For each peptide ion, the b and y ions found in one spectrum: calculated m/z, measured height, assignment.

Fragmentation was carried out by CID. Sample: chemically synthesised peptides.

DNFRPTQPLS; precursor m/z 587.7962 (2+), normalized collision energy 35
(219.134 1) (y(2))
(230.077 1) (b(2))
(316.187 25) (y(3))
(366.177 1) (b(6) 2+)
(377.146 1) (b(3))
(430.206 1) (b(7) 2+)
(444.245 1) (y(4))
(473.261 1) (y(8) 2+)
(478.733 11) (b(8) 2+)
(530.283 2) (y(9) 2+)
(533.247 8) (b(4))
(535.275 100) (b(9) 2+)
(545.293 1) (y(5))
(630.299 1) (b(5))
(642.346 7) (y(6))
(731.347 2) (b(6))
(798.447 3) (y(7))
(859.406 52) (b(7))
(945.515 2) (y(8))
(956.458 1) (b(8))
(1059.558 1) (y(9))
(1069.542 1) (b(9))

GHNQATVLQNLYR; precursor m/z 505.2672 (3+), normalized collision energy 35
(155.069 1) (b(3) 2+)
(175.119 27) (y(1))
(195.088 2) (b(2))
(219.098 1) (b(4) 2+)
(226.137 4) (y(3) 2+)
(254.617 2) (b(5) 2+)
(283.158 4) (y(4) 2+)
(305.141 9) (b(6) 2+)
(309.131 2) (b(3))
(338.182 57) (y(2))
(347.188 20) (y(5) 2+)
(354.675 49) (b(7) 2+)
(403.730 41) (y(6) 2+)
(411.217 100) (b(8) 2+)
(437.189 5) (b(4))
(451.266 26) (y(3))
(453.264 19) (y(7) 2+)
(475.246 75) (b(9) 2+)
(508.226 1) (b(5))
(532.268 28) (b(10) 2+)
(539.306 2) (y(9) 2+)
(565.309 80) (y(4))
(588.810 84) (b(11) 2+)
(603.336 2) (y(10) 2+)
(609.274 17) (b(6))
(660.357 2) (y(11) 2+)
(670.341 36) (b(12) 2+)
(693.368 94) (y(5))
(708.342 47) (b(7))
(728.886 1) (y(12) 2+)
(806.452 28) (y(6))
(821.426 11) (b(8))
(905.520 5) (y(7))
(949.485 2) (b(9))
(1006.568 1) (y(8))

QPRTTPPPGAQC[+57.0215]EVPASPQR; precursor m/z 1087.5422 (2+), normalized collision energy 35
(382.220 2) (b(3))
(400.230 4) (y(3))
(483.267 1) (b(4))
(487.262 4) (y(4))
(502.270 1) (b(10) 2+)
(558.299 1) (y(5))
(566.299 2) (b(11) 2+)
(584.315 4) (b(5))
(586.280 1) (y(10) 2+)
(621.798 1) (y(11) 2+)
(655.352 17) (y(6))
(681.368 1) (b(6))
(698.836 3) (y(13) 2+)
(747.362 6) (y(14) 2+)
(754.421 39) (y(7))
(778.421 1) (b(7))
(795.888 13) (y(15) 2+)
(808.896 1) (b(15) 2+)
(844.415 2) (b(16) 2+)
(875.473 1) (b(8))
(883.463 7) (y(8))
(932.495 23) (b(9))
(936.457 3) (b(18) 2+)
(974.987 100) (y(18) 2+)
(1003.532 4) (b(10))
(1023.513 18) (y(19) 2+)
(1043.494 12) (y(9))
(1131.591 1) (b(11))
(1171.552 4) (y(10))
(1242.590 12) (y(11))
(1299.611 1) (y(12))
(1396.664 6) (y(13))
(1420.664 17) (b(13))
(1493.717 5) (y(14))
(1519.732 10) (b(14))
(1590.769 29) (y(15))
(1687.822 2) (b(16))
(1691.817 3) (y(16))
(1774.854 6) (b(17))
(1792.865 4) (y(17))
(1871.907 4) (b(18))

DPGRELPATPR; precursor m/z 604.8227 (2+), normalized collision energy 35
(175.119 5) (y(1))
(213.087 2) (b(2))
(270.108 1) (b(3))
(271.158 2) (y(5) 2+)
(272.172 12) (y(2))
(278.130 4) (b(5) 2+)
(373.219 4) (y(3))
(383.198 1) (b(7) 2+)
(392.222 2) (y(7) 2+)
(418.717 12) (b(8) 2+)
(426.210 6) (b(4))
(444.257 3) (y(4))
(469.241 3) (b(9) 2+)
(470.272 12) (y(8) 2+)
(498.783 100) (y(9) 2+)
(517.767 10) (b(10) 2+)
(541.309 32) (y(5))
(555.252 17) (b(5))
(654.393 32) (y(6))
(668.336 7) (b(6))
(765.389 7) (b(7))
(783.436 32) (y(7))
(836.426 4) (b(8))
(937.474 19) (b(9))
(939.537 1) (y(8))
(996.559 2) (y(9))
(1034.526 4) (b(10))
(1093.611 1) (y(10))

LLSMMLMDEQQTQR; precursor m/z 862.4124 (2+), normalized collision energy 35
(303.178 10) (y(2))
(314.207 4) (b(3))
(404.225 28) (y(3))
(445.248 16) (b(4))
(452.710 1) (y(7) 2+)
(518.230 1) (y(8) 2+)
(532.284 33) (y(4))
(574.772 2) (y(9) 2+)
(576.288 22) (b(5))
(640.292 8) (y(10) 2+)
(660.342 37) (y(5))
(689.372 40) (b(6))
(705.812 9) (y(11) 2+)
(749.328 27) (y(12) 2+)
(789.385 33) (y(6))
(820.413 27) (b(7))
(904.412 100) (y(7))
(935.440 20) (b(8))
(1035.452 99) (y(8))
(1064.483 13) (b(9))
(1148.536 54) (y(9))
(1192.541 24) (b(10))
(1279.577 20) (y(10))
(1320.600 24) (b(11))
(1410.617 4) (y(11))
(1421.647 13) (b(12))
(1497.649 5) (y(12))
(1549.706 10) (b(13))

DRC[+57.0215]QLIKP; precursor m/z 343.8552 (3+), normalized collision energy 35
(116.071 6) (y(1))
(179.128 3) (y(3) 2+)
(216.587 4) (b(3) 2+)
(235.670 13) (y(4) 2+)
(244.166 14) (y(2))
(272.135 14) (b(2))
(280.616 28) (b(4) 2+)
(299.700 6) (y(5) 2+)
(337.158 12) (b(5) 2+)
(357.250 100) (y(3))
(379.715 15) (y(6) 2+)
(393.700 4) (b(6) 2+)
(432.166 7) (b(3))
(457.747 5) (b(7) 2+)
(457.766 5) (y(7) 2+)
(470.334 34) (y(4))
(560.225 27) (b(4))
(598.392 2) (y(5))
(673.309 2) (b(5))
(786.393 1) (b(6))

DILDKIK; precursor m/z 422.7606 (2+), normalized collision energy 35
(147.113 10) (y(1))
(229.118 34) (b(2))
(252.163 1) (y(4) 2+)
(260.197 7) (y(2))
(293.166 1) (b(5) 2+)
(308.705 5) (y(5) 2+)
(342.202 9) (b(3))
(349.708 2) (b(6) 2+)
(365.247 14) (y(6) 2+)
(388.292 8) (y(3))
(457.229 3) (b(4))
(503.319 45) (y(4))
(585.324 2) (b(5))
(616.403 100) (y(5))
(698.408 7) (b(6))
(729.487 1) (y(6))

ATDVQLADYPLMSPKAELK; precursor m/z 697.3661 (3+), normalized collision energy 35
(195.123 1) (y(3) 2+)
(260.197 5) (y(2))
(288.119 10) (b(3))
(343.216 2) (y(6) 2+)
(387.187 13) (b(4))
(389.239 1) (y(3))
(452.252 1) (y(8) 2+)
(460.277 1) (y(4))
(515.246 9) (b(5))
(557.320 11) (y(10) 2+)
(588.372 1) (y(5))
(628.330 19) (b(6))
(638.852 21) (y(11) 2+)
(685.424 20) (y(6))
(696.366 1) (y(12) 2+)
(731.884 100) (y(13) 2+)
(772.456 3) (y(7))
(788.426 87) (y(14) 2+)
(814.394 3) (b(8))
(815.911 5) (b(15) 2+)
(851.429 5) (b(16) 2+)
(903.497 7) (y(8))
(915.951 17) (b(17) 2+)
(972.493 23) (b(18) 2+)
(977.457 1) (b(9))
(1010.027 1) (y(18) 2+)
(1016.581 2) (y(9))
(1074.510 1) (b(10))
(1113.634 2) (y(10))
(1187.594 1) (b(11))
(1276.697 1) (y(11))
(1318.635 1) (b(12))
(1462.761 1) (y(13))